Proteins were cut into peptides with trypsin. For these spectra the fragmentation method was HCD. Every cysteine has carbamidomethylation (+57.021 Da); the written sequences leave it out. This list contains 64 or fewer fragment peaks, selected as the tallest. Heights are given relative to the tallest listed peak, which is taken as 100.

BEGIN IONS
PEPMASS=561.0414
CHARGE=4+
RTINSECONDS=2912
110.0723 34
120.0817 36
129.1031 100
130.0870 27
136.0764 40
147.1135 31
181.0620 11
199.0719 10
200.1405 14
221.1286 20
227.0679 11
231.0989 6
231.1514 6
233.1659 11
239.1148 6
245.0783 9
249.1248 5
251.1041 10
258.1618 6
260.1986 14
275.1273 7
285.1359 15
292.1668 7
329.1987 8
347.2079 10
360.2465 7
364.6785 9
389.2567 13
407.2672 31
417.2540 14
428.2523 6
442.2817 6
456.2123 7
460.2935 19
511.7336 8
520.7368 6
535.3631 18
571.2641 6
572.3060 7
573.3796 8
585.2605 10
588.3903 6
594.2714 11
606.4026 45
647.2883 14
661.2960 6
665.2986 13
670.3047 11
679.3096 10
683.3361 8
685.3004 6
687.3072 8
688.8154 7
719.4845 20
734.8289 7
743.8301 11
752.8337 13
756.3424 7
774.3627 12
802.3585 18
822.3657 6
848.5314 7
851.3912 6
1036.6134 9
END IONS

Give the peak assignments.
147.1135: y1+
260.1986: y2+
407.2672: y3+
535.3631: y4+
606.4026: y5+
719.4845: y6+
360.2465: y6++
848.5314: y7+
1036.6134: y9+
245.0783: b2+
129.1031: y1-H2O+
130.0870: y1-NH3+
389.2567: y3-H2O+
227.0679: b2-H2O+
665.2986: b5-H2O+
802.3585: b6-H2O+
520.7368: b8-H2O++
594.2714: b9-H2O++
752.8337: b12-H2O++
200.1405: AK internal
221.1286: TF-CO internal
231.0989: TE internal
239.1148: HT internal
249.1248: TF internal
275.1273: HH internal
285.1359: FH internal
292.1668: YK internal
347.2079: AKF internal
460.2935: IAKF internal
110.0723: imm H
120.0817: imm F
136.0764: imm Y

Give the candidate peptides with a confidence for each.
EDYKFHHTFSTEIAKFLK
Conf.: firm

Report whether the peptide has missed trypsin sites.
2: after K4 and K15.

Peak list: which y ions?
y1, y2, y3, y4, y5, y6, y7 and y9.

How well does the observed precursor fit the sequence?
The m/z calculates to 561.0389, so the error is +4.4 ppm.